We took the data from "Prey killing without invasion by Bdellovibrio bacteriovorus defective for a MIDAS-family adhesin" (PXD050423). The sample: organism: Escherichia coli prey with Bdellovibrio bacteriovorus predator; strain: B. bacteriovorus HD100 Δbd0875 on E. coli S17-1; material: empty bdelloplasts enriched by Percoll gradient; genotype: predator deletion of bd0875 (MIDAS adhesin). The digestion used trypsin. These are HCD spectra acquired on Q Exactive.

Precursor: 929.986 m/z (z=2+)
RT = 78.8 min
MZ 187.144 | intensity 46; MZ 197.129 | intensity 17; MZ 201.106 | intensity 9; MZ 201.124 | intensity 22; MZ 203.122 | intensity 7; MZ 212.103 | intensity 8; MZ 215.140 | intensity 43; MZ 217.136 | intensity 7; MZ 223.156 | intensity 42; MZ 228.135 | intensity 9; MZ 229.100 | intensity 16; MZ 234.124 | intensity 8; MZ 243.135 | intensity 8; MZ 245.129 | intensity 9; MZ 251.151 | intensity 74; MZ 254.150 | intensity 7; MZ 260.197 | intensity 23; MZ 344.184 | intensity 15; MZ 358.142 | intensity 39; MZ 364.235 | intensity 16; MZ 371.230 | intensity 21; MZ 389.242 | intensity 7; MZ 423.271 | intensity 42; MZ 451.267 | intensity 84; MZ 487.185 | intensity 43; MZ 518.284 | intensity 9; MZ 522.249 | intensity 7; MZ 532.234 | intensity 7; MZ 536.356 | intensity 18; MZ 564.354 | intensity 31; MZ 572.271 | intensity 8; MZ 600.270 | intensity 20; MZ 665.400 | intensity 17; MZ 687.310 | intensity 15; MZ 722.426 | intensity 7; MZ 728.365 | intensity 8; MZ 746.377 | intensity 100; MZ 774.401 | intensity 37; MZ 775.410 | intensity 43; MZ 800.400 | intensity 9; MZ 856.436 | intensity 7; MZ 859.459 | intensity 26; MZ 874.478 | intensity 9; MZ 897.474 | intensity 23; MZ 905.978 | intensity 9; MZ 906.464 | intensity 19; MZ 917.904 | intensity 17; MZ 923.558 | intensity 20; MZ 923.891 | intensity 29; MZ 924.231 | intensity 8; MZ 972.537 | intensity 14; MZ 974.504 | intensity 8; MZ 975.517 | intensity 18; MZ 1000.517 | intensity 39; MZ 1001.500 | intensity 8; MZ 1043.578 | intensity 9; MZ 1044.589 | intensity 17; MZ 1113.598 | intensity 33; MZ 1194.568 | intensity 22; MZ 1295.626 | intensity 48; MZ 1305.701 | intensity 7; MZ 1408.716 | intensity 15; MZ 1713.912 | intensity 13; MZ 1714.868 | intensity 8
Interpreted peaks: 746.377 y6 | 451.267 b4 | 1295.626 y11 | 487.185 PMEE internal | 423.271 a4 | 358.142 PME internal | 1000.517 b9 | 1113.598 b10 | 564.354 b5 | 859.459 y7 | 260.197 y2 | 201.124 b2 | 1194.568 y10 | 371.230 y3-H2O | 600.270 PMEEL internal | 536.356 a5 | 665.400 b6 | 364.235 LLH internal | 1408.716 y12 | 518.284 y4 | 800.400 b14++ | 974.504 y8 | 728.365 y6-H2O | 389.242 y3 | 722.426 b7
Plausible peptides: {"SLLHLTGYDLPMEELK": "very high, 99%"}
Modifications: none
Formula: C84H135N19O26S
Intensity explained: 51%
Measured neutral mass: 1857.957 Da
Cleavage: one end was not made by the enzyme
Residues whose order the peaks leave open: S1-L2, L3-H4, P11-M12, L15-K16